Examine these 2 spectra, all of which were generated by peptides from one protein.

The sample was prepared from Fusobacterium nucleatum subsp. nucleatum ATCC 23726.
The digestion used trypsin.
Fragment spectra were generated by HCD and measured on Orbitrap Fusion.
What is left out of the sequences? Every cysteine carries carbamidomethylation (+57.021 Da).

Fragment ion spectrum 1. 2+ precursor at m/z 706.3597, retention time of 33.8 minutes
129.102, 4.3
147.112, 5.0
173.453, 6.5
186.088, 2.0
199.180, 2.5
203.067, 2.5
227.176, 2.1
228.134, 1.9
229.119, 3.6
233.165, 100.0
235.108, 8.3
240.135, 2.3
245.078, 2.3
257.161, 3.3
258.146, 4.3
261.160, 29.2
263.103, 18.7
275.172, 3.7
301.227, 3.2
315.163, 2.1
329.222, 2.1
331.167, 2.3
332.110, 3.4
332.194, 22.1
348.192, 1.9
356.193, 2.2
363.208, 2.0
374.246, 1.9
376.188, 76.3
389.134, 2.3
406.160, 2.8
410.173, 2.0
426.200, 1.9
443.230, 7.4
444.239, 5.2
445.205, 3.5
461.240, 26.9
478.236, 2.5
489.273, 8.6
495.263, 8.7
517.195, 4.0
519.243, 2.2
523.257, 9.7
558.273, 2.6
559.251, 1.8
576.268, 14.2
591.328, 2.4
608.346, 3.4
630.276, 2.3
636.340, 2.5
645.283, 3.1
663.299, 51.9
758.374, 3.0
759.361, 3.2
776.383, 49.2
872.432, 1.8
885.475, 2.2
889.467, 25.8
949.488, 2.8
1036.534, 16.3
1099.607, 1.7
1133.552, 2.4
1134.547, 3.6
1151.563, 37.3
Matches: {"FIDFLISDEGQK": "99%"}
Fragment ions: a2 at 233.165, b3 at 376.188, y6 at 663.299, y7 at 776.383, y10 at 1151.563, b2 at 261.160, y4 at 461.240, y8 at 889.467, y3 at 332.194, int. DF at 263.103, y9 at 1036.534, y5 at 576.268, b4 at 523.257, a4 at 495.263, int. IDFL at 489.273, int. DF-CO at 235.108, y4-H2O at 443.230, y1 at 147.112, y1-H2O at 129.102, y2-NH3 at 258.146, y2 at 275.172, y10-NH3 at 1134.547, int. ID at 229.119, a5 at 608.346, int. SDE at 332.110, y2-H2O at 257.161, y7-NH3 at 759.361, y6-H2O at 645.283, y7-H2O at 758.374, b5 at 636.340, int. SD at 203.067, int. LI-CO at 199.180, y10-H2O at 1133.552, int. SDEG at 389.134, int. DE at 245.078, int. LI at 227.176, int. GQ at 186.088, int. FLI at 374.246, a3 at 348.192, y8-NH3 at 872.432

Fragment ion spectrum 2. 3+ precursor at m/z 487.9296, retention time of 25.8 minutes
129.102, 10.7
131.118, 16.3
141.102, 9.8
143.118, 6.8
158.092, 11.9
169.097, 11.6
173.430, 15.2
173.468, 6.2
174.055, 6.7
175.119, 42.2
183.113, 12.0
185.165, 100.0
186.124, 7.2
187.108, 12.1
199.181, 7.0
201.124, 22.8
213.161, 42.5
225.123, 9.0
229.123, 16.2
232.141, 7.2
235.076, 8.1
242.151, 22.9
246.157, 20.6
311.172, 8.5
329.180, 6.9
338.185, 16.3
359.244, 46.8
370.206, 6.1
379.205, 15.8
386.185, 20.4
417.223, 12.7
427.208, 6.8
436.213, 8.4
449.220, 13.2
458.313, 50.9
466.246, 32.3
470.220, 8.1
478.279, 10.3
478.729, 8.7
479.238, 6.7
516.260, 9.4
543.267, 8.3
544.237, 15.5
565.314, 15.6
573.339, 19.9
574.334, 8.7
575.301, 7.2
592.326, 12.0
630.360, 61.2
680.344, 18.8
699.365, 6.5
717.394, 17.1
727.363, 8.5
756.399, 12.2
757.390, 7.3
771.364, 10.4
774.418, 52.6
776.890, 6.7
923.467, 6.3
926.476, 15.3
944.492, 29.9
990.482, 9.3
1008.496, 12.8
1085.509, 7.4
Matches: {"VILQSM[Oxidation]GSGDVLAR": "99%"}
Fragment ions: a2 at 185.165, y6 at 630.360, y8 at 774.418, y4 at 458.313, y3 at 359.244, b2 at 213.161, y1 at 175.119, int. LQ at 242.151, y2 at 246.157, y5 at 573.339, y7 at 717.394, y8-NH3^2 at 379.205, y10 at 1008.496, y8-H2O at 756.399, y1-NH3 at 158.092, y10-H2O at 990.482, int. SM[Oxidation] at 235.076, y8-NH3 at 757.390

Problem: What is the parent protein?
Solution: ABC transporter, solute-binding protein (HMPREF0397_0709, D5RBX4).

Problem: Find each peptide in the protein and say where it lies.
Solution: VILQSMGSGDVLAR (66-79), FIDFLISDEGQK (287-298).

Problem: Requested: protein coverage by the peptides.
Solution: They account for 26 of the protein's 352 residues (7%).